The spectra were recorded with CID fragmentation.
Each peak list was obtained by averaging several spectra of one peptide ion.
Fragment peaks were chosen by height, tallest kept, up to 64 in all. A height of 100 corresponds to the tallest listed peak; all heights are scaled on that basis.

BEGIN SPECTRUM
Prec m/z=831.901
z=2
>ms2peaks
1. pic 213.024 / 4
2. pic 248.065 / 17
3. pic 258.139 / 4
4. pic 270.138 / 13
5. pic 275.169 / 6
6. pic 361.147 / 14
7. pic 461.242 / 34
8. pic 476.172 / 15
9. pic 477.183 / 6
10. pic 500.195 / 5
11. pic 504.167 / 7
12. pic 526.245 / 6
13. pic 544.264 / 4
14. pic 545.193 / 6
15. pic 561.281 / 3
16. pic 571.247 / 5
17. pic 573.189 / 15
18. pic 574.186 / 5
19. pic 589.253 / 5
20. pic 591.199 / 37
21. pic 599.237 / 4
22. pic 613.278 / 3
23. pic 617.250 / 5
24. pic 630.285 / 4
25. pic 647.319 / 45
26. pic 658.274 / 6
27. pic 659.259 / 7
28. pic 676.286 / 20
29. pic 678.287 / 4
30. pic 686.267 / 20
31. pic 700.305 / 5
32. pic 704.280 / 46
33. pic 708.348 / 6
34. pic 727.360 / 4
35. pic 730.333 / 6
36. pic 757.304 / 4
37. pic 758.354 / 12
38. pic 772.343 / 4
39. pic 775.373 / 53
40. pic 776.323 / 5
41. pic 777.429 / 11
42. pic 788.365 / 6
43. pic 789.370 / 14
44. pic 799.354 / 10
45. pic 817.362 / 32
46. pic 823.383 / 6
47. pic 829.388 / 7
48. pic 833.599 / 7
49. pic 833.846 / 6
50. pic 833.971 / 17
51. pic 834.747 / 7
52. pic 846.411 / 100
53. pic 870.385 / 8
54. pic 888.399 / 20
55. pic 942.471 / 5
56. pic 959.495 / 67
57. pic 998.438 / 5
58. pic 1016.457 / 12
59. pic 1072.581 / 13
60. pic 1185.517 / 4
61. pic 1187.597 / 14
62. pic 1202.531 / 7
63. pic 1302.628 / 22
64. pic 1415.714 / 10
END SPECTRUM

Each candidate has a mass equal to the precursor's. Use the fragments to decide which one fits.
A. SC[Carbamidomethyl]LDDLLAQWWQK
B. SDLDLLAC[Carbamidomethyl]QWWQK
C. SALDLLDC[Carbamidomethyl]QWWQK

The answer is A, SC[Carbamidomethyl]LDDLLAQWWQK.

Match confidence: near certain
Peak labels: 248.07 = b2, 258.14 = y2-NH3, 275.17 = y2, 361.15 = b3, 461.24 = y3, 476.17 = b4, 477.18 = b4 iso1, 504.17 = internal-C[Carbamidomethyl]LDD, 573.19 = b5-H2O, 574.19 = b5-H2O iso1, 591.20 = b5, 630.29 = y4-NH3, 647.32 = y4, 676.29 = a6, 686.27 = b6-H2O, 704.28 = b6, 758.35 = y5-NH3, 775.37 = y5, 788.37 = y12++, 789.37 = a7, 799.35 = b7-H2O, 817.36 = b7, 823.38 = parent-NH3++, 829.39 = y6-NH3, 846.41 = y6, 870.39 = b8-H2O, 888.40 = b8, 942.47 = y7-NH3, 959.50 = y7, 998.44 = b9-H2O, 1016.46 = b9, 1072.58 = y8, 1185.52 = b10-NH3, 1187.60 = y9, 1202.53 = b10, 1302.63 = y10, 1415.71 = y11